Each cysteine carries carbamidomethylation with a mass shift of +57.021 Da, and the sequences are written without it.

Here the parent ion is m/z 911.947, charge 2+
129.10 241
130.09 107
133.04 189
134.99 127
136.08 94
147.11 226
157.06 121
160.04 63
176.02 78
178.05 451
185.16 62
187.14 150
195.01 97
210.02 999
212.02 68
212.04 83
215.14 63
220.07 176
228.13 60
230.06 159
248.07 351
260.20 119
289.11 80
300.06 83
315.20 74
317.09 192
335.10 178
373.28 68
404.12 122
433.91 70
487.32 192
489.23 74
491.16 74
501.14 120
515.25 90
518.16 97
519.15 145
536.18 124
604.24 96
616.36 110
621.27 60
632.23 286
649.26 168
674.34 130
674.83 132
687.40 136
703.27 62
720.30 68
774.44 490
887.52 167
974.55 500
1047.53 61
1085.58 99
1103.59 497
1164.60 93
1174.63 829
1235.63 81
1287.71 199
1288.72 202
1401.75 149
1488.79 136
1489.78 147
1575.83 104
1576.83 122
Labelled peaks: 147.11 y1 +K; 260.20 y2 +L; 373.28 y3 +L; 487.32 y4 +N; 616.36 y5 +E; 687.40 y6 +A; 774.44 y7 +S; 887.52 y8 +I; 974.55 y9 +S; 1103.59 y10 +E; 1174.63 y11 +A; 1287.71 y12 +L; 1401.75 y13 +N; 1488.79 y14 +S; 1575.83 y15 +S; 248.07 b2 +CS; 335.10 b3 +S; 536.18 b5 +SN; 649.26 b6 +L; 720.30 b7 +A; 129.10 y1-H2O; 130.09 y1-NH3; 1085.58 y10-H2O; 230.06 b2-H2O; 317.09 b3-H2O; 404.12 b4-H2O; 518.16 b5-H2O; 519.15 b5-NH3; 632.23 b6-NH3; 703.27 b7-NH3; 133.04 a1; 220.07 a2; 621.27 a6; 228.13 int. NL; 289.11 int. SSN; 1288.72 y12 iso1; 1576.83 y15 iso1
Rank 1: CSSSNLAESISAENLLK 99%
PTMs: only the fixed ones; Theoretical neutral mass: 1821.8778 Da; Intensity explained: 66%; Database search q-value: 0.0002

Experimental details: Digestion was done with trypsin. The measurements were made on Q Exactive.